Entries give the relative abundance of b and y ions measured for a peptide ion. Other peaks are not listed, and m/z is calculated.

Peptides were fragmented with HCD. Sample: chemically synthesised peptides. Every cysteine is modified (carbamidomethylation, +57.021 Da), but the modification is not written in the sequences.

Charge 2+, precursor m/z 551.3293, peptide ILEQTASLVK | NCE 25
(147.113 17) "y1"
(227.175 73) "b2"
(246.181 4) "y2"
(356.218 14) "b3"
(359.265 3) "y3"
(373.724 1) "y7^2"
(438.245 12) "y8^2"
(446.297 10) "y4"
(484.277 4) "b4"
(494.787 22) "y9^2"
(517.334 11) "y5"
(585.324 2) "b5"
(618.382 21) "y6"
(743.393 2) "b7"
(746.441 31) "y7"
(856.477 1) "b8"
(875.483 100) "y8"
(988.567 19) "y9"

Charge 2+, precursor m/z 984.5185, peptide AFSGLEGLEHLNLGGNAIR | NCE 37
(175.119 41) "y1"
(219.113 35) "b2"
(288.203 7) "y2"
(306.145 6) "b3"
(359.240 7) "y3"
(363.166 13) "b4"
(473.283 5) "y4"
(476.250 8) "b5"
(530.305 14) "y5"
(532.802 21) "y10^2"
(587.326 59) "y6"
(597.323 4) "y11^2"
(605.293 3) "b6"
(653.865 2) "y12^2"
(662.314 7) "b7"
(682.376 12) "y13^2"
(700.410 42) "y7"
(746.897 5) "y14^2"
(775.398 7) "b8"
(803.439 3) "y15^2"
(805.402 4) "b16^2"
(814.453 100) "y8"
(831.950 7) "y16^2"
(875.466 11) "y17^2"
(904.441 4) "b9"
(927.537 83) "y9"
(949.000 4) "y18^2"
(1041.500 14) "b10"
(1064.596 97) "y10"
(1154.584 5) "b11"
(1193.639 67) "y11"
(1268.627 6) "b12"
(1306.723 18) "y12"
(1363.744 65) "y13"
(1381.711 2) "b13"
(1492.787 41) "y14"
(1605.871 3) "y15"
(1662.892 6) "y16"
(1749.924 9) "y17"

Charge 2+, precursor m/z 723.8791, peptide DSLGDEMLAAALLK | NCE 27
(147.113 8) "y1"
(203.066 18) "b2"
(260.197 11) "y2"
(316.150 7) "b3"
(373.172 11) "b4"
(373.281 10) "y3"
(444.318 16) "y4"
(488.199 7) "b5"
(515.355 22) "y5"
(586.392 39) "y6"
(617.241 8) "b6"
(622.850 22) "y12^2"
(666.366 1) "y13^2"
(699.476 40) "y7"
(748.282 7) "b7"
(830.517 36) "y8"
(861.366 4) "b8"
(932.403 3) "b9"
(959.559 30) "y9"
(1003.440 3) "b10"
(1074.586 29) "y10"
(1131.608 100) "y11"
(1187.561 2) "b12"
(1244.692 8) "y12"

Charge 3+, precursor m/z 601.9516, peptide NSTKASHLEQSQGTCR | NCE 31
(202.082 25) "b2"
(363.680 45) "b7^2"
(420.222 17) "b8^2"
(484.743 68) "b9^2"
(493.219 70) "y4"
(548.773 47) "b10^2"
(621.277 41) "y5"
(651.796 22) "y11^2"
(656.318 20) "b12^2"
(687.315 65) "y12^2"
(708.309 100) "y6"
(726.353 37) "b7"
(751.362 56) "y13^2"
(801.886 57) "y14^2"
(836.368 83) "y7"
(839.437 19) "b8"
(845.402 20) "y15^2"
(965.411 79) "y8"
(968.480 19) "b9"
(1078.495 21) "y9"

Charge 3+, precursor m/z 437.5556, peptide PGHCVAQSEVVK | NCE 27
(147.113 43) "y1"
(155.081 5) "b2"
(173.128 5) "y3^2"
(226.589 23) "b4^2"
(246.181 20) "y2"
(276.123 88) "b5^2"
(281.166 6) "y5^2"
(292.140 18) "b3"
(311.642 65) "b6^2"
(345.195 9) "y6^2"
(345.250 17) "y3"
(375.671 44) "b7^2"
(380.714 6) "y7^2"
(419.187 10) "b8^2"
(452.171 55) "b4"
(474.292 13) "y4"
(483.709 39) "b9^2"
(510.263 9) "y9^2"
(533.243 19) "b10^2"
(551.240 31) "b5"
(561.324 100) "y5"
(582.777 4) "b11^2"
(607.303 16) "y11^2"
(622.277 38) "b6"
(689.383 72) "y6"
(750.335 6) "b7"
(760.420 65) "y7"
(859.488 2) "y8"
(966.410 7) "b9"
(1065.478 4) "b10"

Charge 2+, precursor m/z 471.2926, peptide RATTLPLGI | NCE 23
(132.102 17) "y1"
(189.123 59) "y2"
(272.166 2) "b5^2"
(302.207 1) "y3"
(320.692 43) "b6^2"
(329.193 1) "b3"
(377.235 7) "b7^2"
(399.260 50) "y4"
(405.745 20) "b8^2"
(430.241 2) "b4"
(512.344 1) "y5"
(543.325 100) "b5"
(640.378 1) "b6"
(714.440 1) "y7"
(753.462 84) "b7"
(810.483 41) "b8"

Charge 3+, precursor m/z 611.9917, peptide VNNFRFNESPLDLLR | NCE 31
(175.119 30) "y1"
(214.119 22) "b2"
(288.203 5) "y2"
(328.162 4) "b3"
(363.729 53) "y6^2"
(401.287 19) "y3"
(407.245 5) "y7^2"
(446.725 3) "b7^2"
(475.230 2) "b4"
(511.246 7) "b8^2"
(516.314 31) "y4"
(554.762 5) "b9^2"
(629.398 22) "y5"
(631.331 8) "b5"
(680.373 14) "y11^2"
(726.451 100) "y6"
(753.907 19) "y12^2"
(810.928 72) "y13^2"
(813.483 23) "y7"
(867.950 67) "y14^2"
(892.442 4) "b7"
(942.525 6) "y8"
(1021.485 7) "b8"
(1108.517 11) "b9"

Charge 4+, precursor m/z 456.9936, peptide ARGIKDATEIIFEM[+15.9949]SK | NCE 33
(147.113 17) "y1"
(228.146 5) "b2"
(234.145 14) "y2"
(285.167 3) "b3"
(321.190 5) "b6^2"
(329.149 16) "y5^2"
(356.709 5) "b7^2"
(381.180 26) "y3"
(385.691 3) "y6^2"
(407.233 11) "b8^2"
(439.250 2) "b12^3"
(471.754 56) "b9^2"
(510.223 34) "y4"
(526.346 13) "b5"
(528.296 30) "b10^2"
(557.278 3) "y9^2"
(584.838 1) "b11^2"
(641.373 16) "b6"
(657.291 100) "y5"
(712.410 13) "b7"
(770.375 14) "y6"
(813.458 5) "b8"
(942.500 11) "b9"
(1055.584 3) "b10"

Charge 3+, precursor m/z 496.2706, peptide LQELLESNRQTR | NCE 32
(175.119 5) "y1"
(242.150 11) "b2"
(276.167 1) "y2"
(280.667 1) "y4^2"
(337.688 1) "y5^2"
(371.193 3) "b3"
(381.204 8) "y6^2"
(404.225 1) "y3"
(445.726 9) "y7^2"
(484.277 1) "b4"
(502.268 16) "y8^2"
(558.810 26) "y9^2"
(560.326 1) "y4"
(606.323 1) "b10^2"
(623.331 100) "y10^2"
(656.846 1) "b11^2"
(674.369 1) "y5"
(687.360 30) "y11^2"
(761.401 1) "y6"
(890.444 1) "y7"
(1003.528 1) "y8"

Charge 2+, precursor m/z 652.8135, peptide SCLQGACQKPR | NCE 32
(175.119 5) "y1"
(248.070 77) "b2"
(272.172 32) "y2"
(361.154 22) "b3"
(380.200 1) "y6^2"
(400.267 9) "y3"
(408.711 4) "y7^2"
(472.740 10) "y8^2"
(489.213 4) "b4"
(528.325 7) "y4"
(529.282 23) "y9^2"
(546.234 3) "b5"
(609.298 9) "y10^2"
(617.271 3) "b6"
(688.356 20) "y5"
(759.393 15) "y6"
(777.302 1) "b7"
(816.414 100) "y7"
(905.360 1) "b8"
(944.473 58) "y8"
(1033.455 1) "b9"
(1057.557 36) "y9"
(1130.508 1) "b10"